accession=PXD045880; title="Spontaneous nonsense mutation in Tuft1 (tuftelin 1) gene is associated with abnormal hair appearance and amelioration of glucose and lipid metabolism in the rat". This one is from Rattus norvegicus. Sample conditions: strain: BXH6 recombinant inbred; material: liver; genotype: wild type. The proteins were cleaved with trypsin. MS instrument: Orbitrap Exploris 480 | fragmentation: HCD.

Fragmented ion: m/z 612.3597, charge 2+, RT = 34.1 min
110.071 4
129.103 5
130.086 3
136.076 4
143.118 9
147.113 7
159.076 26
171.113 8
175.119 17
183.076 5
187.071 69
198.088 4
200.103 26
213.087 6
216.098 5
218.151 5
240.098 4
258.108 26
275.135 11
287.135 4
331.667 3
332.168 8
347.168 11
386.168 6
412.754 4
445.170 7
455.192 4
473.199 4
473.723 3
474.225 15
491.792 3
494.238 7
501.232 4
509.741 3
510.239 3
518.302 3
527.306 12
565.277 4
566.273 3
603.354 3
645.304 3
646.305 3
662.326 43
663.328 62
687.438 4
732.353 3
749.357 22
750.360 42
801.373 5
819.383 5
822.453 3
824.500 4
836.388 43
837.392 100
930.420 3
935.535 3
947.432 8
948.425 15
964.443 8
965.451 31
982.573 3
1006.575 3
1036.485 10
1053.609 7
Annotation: y1 147.113, y2 218.151, y7 687.438, y8 824.500, y8 2+ 412.754, y10 982.573, y10 2+ 491.792, y11 1053.609, y11 2+ 527.306, b2 171.113, b9 822.453, b10 935.535, b11 1006.575, y1-H2O 129.103, y1-NH3 130.086, y11-H2O 2+ 518.302, a2 143.118, p-H2O 2+ 603.354, H immonium 110.071
Assignment: AVAGTHTLALAAK
Est. probability: 0.90
Chemical formula: C54H94N16O16
Cleavages seen: 8 of 12
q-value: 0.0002
Protein: Translation initiation factor eIF2B subunit beta (Eif2b2, Q62818)
Species: Rattus norvegicus
Order not fixed by the main ion series: A1-V2, G4-T5, T7-A9
Probably co-isolated: DAAQSSPAFGDR, charge 2, m/z 611.28; its peaks: y1 175.119, b2 187.071, b3 258.108, y3 347.168, b4 386.168, b5 473.199, y4 494.238, y5 565.277, y6 662.326, y7 749.357, y8 836.388